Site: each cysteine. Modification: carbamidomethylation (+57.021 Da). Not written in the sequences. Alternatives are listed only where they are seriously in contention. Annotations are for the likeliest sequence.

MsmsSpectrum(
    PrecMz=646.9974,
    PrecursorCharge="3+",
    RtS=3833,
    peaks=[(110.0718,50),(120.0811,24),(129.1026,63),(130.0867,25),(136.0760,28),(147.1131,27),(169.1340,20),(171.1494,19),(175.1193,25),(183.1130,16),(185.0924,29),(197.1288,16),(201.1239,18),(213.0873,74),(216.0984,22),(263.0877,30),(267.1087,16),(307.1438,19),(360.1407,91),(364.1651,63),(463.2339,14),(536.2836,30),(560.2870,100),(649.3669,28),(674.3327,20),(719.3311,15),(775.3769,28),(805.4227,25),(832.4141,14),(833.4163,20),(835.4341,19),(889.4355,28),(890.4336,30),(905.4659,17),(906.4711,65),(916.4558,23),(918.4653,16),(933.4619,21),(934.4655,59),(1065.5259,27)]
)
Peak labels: y1+ 147.1131 | y2+ 307.1438 | y3+ 364.1651 | y4+ 463.2339 | y5+ 560.2870 | y6+ 674.3327 | y7+ 775.3769 | b5+ 536.2836 | b6+ 649.3669 | b8+ 835.4341 | b10+ 1065.5259 | y1-NH3+ 130.0867 | b9-H2O+ 918.4653 | a2+ 129.1026 | int. PV-CO 169.1340 | int. VT-H2O 183.1130 | int. PV 197.1288 | int. VT 201.1239 | int. TN 216.0984 | int. EH 267.1087 | int. ETE 360.1407 | imm(H) 110.0718
Top candidate: VGIEHIGETEVTNPVGCK (very likely, 90%)
Chemical formula: C82H135N23O29S
Calculated mass: 1937.9517 Da
Share of listed intensity explained: 57%
Bonds covered: 11 of 17
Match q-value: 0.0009
Protein match: E3 SUMO-protein ligase RanBP2 (Ranbp2, Q9ERU9)
Protein positions: 2610-2627
Species: Mus musculus
Residues whose order the peaks leave open: V1-H5, G7-E8, T9-E10

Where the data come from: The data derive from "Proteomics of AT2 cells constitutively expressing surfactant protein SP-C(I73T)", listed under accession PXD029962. organism=Mus musculus. Proteomic comparison of isolated lung alveolar type 2 cells from postnatal day 21 mice. Mice carry the surfactant protein C I73T knock-in mutation, with or without AT2-specific Emc3 deletion, and are compared with controls. The aim is to see how Emc3 loss changes the proteome altered by the mutation. Sample details: strain: C57BL/6J; material: isolated lung alveolar type 2 cells; genotype: Sftpc I73T knock-in (I73T/CreERT). Digestion of the proteins employed trypsin. Tandem mass spectra were obtained on Q Exactive HF by means of HCD fragmentation.